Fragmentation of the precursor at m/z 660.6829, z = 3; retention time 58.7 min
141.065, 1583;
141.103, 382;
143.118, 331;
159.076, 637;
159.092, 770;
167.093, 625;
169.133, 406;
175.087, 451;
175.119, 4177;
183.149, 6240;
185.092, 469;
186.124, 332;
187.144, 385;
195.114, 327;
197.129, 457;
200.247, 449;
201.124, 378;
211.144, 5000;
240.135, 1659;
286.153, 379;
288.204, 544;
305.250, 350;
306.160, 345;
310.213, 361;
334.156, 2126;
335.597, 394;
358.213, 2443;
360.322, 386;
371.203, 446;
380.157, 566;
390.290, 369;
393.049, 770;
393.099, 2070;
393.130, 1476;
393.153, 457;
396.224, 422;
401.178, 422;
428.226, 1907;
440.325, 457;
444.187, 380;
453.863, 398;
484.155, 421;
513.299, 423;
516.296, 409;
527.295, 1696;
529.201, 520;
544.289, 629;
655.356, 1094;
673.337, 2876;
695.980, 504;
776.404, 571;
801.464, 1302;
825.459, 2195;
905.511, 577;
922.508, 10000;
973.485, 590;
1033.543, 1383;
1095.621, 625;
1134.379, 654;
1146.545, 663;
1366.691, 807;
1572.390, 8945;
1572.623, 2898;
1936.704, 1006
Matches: {"GTVPLFWEQPGLQVGSHK": "90%"}
Precursor mass error: +0.2 ppm
Explained intensity: 37%
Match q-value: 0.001
Assignments: 141.07 b2-H2O | 159.08 b2 | 159.09 imm(W) | 240.14 b3-H2O | 310.21 VPL internal | 358.21 PLF internal | 371.20 y3 | 396.22 QPGL internal | 428.23 y4 | 444.19 WEQ internal | 527.30 y5 | 544.29 PLFW internal | 655.36 y6 | 673.34 PLFWE internal | 825.46 y8 | 922.51 y9 | 1033.54 y10-NH3

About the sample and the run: The biological source of the sample is Schistosoma mansoni. The sample: material: esophageal fragment; time: adult, 45 days after mouse infection. Protein digestion was performed with trypsin.